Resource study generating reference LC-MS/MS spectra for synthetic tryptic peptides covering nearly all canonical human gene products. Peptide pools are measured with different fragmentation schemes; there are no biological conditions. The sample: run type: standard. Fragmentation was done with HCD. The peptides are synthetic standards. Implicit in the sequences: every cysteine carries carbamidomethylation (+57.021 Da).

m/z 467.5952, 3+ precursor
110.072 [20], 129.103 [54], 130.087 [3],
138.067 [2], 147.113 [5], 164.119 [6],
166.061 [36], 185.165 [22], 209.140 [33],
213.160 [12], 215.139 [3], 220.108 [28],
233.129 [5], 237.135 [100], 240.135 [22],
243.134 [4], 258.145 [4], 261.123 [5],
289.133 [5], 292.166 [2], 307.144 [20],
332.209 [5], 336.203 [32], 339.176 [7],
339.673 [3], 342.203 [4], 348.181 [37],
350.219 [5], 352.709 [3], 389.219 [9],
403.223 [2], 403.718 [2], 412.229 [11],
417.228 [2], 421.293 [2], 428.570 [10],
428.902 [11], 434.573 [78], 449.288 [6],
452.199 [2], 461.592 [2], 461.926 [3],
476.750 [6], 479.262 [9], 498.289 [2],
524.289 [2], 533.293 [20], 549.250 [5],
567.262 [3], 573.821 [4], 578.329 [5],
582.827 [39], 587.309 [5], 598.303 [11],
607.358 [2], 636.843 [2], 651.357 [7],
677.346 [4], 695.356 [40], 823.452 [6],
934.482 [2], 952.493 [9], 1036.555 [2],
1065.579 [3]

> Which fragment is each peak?
147.11,y1
307.14,y2
598.30,y4
695.36,y5
348.18,y5++
823.45,y6
412.23,y6++
952.49,y7
476.75,y7++
1065.58,y8
533.29,y8++
582.83,y9++
651.36,y10++
434.57,y10+++
237.14,b2
336.20,b3
449.29,b4
578.33,b5
129.10,y1-H2O
130.09,y1-NH3
289.13,y2-H2O
417.23,y3-H2O
403.72,y6-NH3++
934.48,y7-H2O
524.29,y8-H2O++
573.82,y9-H2O++
209.14,a2
421.29,a4
461.59,prec-H2O+++
185.17,int VI-CO
213.16,int VI
215.14,int IE-CO
233.13,int PY-CO
240.14,int EK-H2O
243.13,int IE
258.15,int EK
261.12,int PY
292.17,int YK
342.20,int VIE
350.22,int HVI
389.22,int KPY
452.20,int YKC
479.26,int HVIE
549.25,int PYKC
110.07,imm H
461.93,prec-H2O+++ 13C

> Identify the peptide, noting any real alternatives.
VHVIEKPYKCK, 0.99